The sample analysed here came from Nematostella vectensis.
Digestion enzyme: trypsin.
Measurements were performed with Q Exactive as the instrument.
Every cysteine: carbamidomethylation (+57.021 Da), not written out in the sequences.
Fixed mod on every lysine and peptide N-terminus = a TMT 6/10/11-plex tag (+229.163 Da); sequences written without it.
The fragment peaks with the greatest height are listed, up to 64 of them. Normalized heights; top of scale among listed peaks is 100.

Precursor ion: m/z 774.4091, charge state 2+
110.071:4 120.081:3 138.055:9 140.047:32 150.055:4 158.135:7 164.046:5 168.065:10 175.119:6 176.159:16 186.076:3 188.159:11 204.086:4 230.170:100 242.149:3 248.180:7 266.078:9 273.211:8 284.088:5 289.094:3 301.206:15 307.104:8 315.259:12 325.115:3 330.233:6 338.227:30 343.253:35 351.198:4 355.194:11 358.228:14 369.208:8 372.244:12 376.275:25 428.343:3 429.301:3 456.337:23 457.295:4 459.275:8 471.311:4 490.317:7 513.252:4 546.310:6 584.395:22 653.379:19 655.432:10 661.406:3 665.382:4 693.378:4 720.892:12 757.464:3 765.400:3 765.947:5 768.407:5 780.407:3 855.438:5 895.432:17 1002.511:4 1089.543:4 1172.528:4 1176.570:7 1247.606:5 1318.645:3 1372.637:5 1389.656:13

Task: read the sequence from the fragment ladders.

Precursor (2+) at m/z 774.4091: neutral mass 1546.804 Da.

Beginning at water plus a proton (19.018), read the y ions from the C-terminus:
y1 376.275: +357.257 = K(+229.16)
y2 490.317: +114.042 = N
y3 653.379: +163.062 = Y
y4 768.407: +115.028 = D
y5 855.438: +87.031 = S
y6 1002.511: +147.073 = F
y7 1089.543: +87.032 = S
y8 1176.570: +87.027 = S
y9 1247.606: +71.036 = A
Step from the last y ion to MH+: 300.20 = A with the terminal +229.16

b series, read from the N-terminus, beginning at a proton (1.007):
b1 301.206: +300.199 = A with the terminal +229.16
b2 372.244: +71.038 = A
b3 459.275: +87.031 = S
b4 546.310: +87.035 = S
b5 693.378: +147.068 = F
b6 780.407: +87.029 = S
b7 895.432: +115.025 = D
Beyond the last b ion, up to the whole peptide (MH+, less water): 634.37 = an open gap

AASSFSDYNK, calculated mass 1546.803 Da, is the peptide that was matched.

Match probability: 99%
Explained peaks:
- 230.170: tag ion
- 376.275: y1
- 653.379: y3
- 895.432: b7
- 301.206: b1
- 372.244: b2
- 459.275: b3
- 273.211: a1
- 1176.570: y8
- 490.317: y2
- 546.310: b4
- 855.438: y5
- 1247.606: y9
- 768.407: y4
- 1002.511: y6
- 693.378: b5
- 665.382: a5
- 1089.543: y7
- 765.400: p-H2O++
- 780.407: b6
- 120.081: imm(F)